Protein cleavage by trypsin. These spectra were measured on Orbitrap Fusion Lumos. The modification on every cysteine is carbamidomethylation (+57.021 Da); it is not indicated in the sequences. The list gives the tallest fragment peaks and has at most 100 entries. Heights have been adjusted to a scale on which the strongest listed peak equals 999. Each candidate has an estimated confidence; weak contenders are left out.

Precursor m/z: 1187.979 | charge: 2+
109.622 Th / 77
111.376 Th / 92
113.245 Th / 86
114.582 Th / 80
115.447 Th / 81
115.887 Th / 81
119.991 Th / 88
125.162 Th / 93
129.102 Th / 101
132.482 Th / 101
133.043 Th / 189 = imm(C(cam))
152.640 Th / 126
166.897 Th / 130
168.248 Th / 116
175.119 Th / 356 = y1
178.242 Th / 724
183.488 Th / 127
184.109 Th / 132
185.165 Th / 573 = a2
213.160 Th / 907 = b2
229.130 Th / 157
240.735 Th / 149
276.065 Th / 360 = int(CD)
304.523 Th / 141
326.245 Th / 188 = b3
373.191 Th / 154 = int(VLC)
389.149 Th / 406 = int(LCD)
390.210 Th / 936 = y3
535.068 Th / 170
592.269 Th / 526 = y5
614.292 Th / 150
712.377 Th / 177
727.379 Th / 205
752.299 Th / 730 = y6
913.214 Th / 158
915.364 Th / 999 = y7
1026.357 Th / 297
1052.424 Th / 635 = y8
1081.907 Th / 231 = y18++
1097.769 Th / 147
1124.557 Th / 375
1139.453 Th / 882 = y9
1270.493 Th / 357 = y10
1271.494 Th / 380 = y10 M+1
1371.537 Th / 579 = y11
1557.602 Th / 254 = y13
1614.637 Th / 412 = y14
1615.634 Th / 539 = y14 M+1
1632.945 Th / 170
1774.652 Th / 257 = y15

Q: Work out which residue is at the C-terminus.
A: R, that is, arginine.

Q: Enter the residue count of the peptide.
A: The peptide is 20 residues long.

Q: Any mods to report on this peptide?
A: The answer is no.

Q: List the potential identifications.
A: LVLCDCGGETMSHYCSDNTR (prob. 99%)

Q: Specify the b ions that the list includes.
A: b2 and b3.

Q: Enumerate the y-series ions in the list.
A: y1, y3, y5, y6, y7, y8, y9, y10, y11, y13, y14, y15 and y18.